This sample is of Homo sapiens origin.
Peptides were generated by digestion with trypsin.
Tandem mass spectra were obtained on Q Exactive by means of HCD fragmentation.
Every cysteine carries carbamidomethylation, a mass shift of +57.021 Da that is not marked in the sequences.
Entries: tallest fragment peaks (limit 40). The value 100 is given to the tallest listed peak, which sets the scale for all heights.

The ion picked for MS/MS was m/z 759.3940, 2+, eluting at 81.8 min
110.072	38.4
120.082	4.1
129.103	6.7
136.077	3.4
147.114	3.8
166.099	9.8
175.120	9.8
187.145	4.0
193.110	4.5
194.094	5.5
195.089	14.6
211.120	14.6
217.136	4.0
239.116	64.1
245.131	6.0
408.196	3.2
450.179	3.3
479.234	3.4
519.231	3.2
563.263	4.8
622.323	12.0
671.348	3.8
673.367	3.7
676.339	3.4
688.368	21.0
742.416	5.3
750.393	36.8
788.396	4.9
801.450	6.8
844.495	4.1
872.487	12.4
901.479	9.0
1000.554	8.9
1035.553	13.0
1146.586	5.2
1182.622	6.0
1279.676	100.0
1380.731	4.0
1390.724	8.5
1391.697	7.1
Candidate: HTPFYALPSSLER 0.99
Elemental formula: C70H104N18O20
Share of listed intensity explained: 72%
Cleavages seen: 8 of 12
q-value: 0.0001
Protein: YEATS domain-containing protein 2 (YEATS2, Q9ULM3)
Location: 394-406
Neutral mass: 1516.773 Da
Matched peaks:
110.072	38.4 [immonium H]
120.082	4.1 [immonium F]
129.103	6.7 [?]
136.077	3.4 [immonium Y]
147.114	3.8 [?]
166.099	9.8 [?]
175.120	9.8 [y1]
187.145	4.0 [?]
193.110	4.5 [?]
194.094	5.5 [?]
195.089	14.6 [?]
211.120	14.6 [a2]
217.136	4.0 [internal PF-CO]
239.116	64.1 [b2]
245.131	6.0 [internal PF]
408.196	3.2 [internal PFY]
450.179	3.3 [?]
479.234	3.4 [internal PFYA]
519.231	3.2 [?]
563.263	4.8 [?]
622.323	12.0 [?]
671.348	3.8 [?]
673.367	3.7 [?]
676.339	3.4 [?]
688.368	21.0 [y6]
742.416	5.3 [?]
750.393	36.8 [prec-H2O(2+)]
788.396	4.9 [?]
801.450	6.8 [y7]
844.495	4.1 [?]
872.487	12.4 [y8]
901.479	9.0 [?]
1000.554	8.9 [?]
1035.553	13.0 [y9]
1146.586	5.2 [?]
1182.622	6.0 [y10]
1279.676	100.0 [y11]
1380.731	4.0 [y12]
1390.724	8.5 [?]
1391.697	7.1 [?]